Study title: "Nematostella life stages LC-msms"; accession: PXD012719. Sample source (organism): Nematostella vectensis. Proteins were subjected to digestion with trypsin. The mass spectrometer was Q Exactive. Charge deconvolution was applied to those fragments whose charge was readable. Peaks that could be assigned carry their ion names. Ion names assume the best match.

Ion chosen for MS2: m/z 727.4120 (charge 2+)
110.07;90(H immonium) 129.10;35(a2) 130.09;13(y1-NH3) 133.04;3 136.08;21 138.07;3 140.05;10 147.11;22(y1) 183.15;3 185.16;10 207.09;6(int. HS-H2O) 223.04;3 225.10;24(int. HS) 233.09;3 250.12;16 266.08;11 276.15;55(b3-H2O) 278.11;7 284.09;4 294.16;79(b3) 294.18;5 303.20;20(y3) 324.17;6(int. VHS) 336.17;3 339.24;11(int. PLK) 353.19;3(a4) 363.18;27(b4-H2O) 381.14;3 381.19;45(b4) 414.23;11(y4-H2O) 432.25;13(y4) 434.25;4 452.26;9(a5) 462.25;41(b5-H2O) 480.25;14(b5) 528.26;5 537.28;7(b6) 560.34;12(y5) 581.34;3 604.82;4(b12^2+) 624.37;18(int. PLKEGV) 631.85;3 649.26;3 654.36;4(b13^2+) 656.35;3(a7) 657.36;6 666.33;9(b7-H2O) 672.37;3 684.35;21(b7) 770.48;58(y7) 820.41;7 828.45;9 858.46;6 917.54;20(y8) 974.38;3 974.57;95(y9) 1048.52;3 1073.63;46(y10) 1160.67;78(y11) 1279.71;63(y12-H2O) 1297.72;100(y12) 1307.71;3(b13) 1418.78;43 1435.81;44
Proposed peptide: GVHSVGFPLKEGVK
Confidence: almost certain
Modifications: none; Elemental formula: C67H108N18O18; Precursor error: +0.4 ppm; Backbone bonds with an ion: 11 of 13; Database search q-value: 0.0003; Protein's organism: Nematostella vectensis; Measured neutral mass: 1452.809 Da